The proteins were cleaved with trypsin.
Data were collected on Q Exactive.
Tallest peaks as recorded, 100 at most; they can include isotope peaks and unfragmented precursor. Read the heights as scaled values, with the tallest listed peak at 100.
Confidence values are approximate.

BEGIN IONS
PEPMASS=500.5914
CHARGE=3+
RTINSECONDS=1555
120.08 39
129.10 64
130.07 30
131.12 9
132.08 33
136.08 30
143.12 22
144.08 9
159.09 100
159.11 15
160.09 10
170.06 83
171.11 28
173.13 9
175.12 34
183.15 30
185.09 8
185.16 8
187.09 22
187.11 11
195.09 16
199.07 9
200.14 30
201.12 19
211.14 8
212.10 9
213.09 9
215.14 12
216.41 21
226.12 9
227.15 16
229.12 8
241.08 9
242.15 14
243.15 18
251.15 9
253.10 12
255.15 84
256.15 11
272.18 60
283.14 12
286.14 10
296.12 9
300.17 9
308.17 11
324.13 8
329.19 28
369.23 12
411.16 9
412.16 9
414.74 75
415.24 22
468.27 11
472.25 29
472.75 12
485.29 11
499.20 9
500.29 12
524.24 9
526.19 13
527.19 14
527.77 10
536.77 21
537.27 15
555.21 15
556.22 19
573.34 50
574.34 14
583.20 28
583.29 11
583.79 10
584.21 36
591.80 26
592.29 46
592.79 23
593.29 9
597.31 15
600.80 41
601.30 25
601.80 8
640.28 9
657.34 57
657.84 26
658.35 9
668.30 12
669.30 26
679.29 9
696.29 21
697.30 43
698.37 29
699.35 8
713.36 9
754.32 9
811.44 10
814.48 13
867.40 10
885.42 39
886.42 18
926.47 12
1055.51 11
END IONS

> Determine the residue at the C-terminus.
That is arginine (R).

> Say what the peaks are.
immonium W 159.09 | immonium W isotope 160.09 | y1+ 175.12 | y4++ 243.15 | y2-NH3+ 255.15 | y2-NH3+ isotope 256.15 | y2+ 272.18 | b2+ 300.17 | y3+ 329.19 | y7++ 414.74 | y7++ isotope 415.24 | y4-NH3+ 468.27 | y8++ 472.25 | y8++ isotope 472.75 | y4+ 485.29 | y9-H2O++ 527.77 | y9++ 536.77 | y9++ isotope 537.27 | y10-H2O++ 591.80 | y10-NH3++ 592.29 | y10-NH3++ isotope 592.79 | y10-NH3++ 2nd isotope 593.29 | y5-NH3+ 597.31 | y10++ 600.80 | y10++ isotope 601.30 | y10++ 2nd isotope 601.80 | y11++ 657.34 | y11++ isotope 657.84 | y11++ 2nd isotope 658.35 | y7-NH3+ 811.44 | y8-NH3+ 926.47 | y9-NH3+ 1055.51

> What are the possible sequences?
WLQEDLTERGPR
Confidence: 99%
Next best: nothing close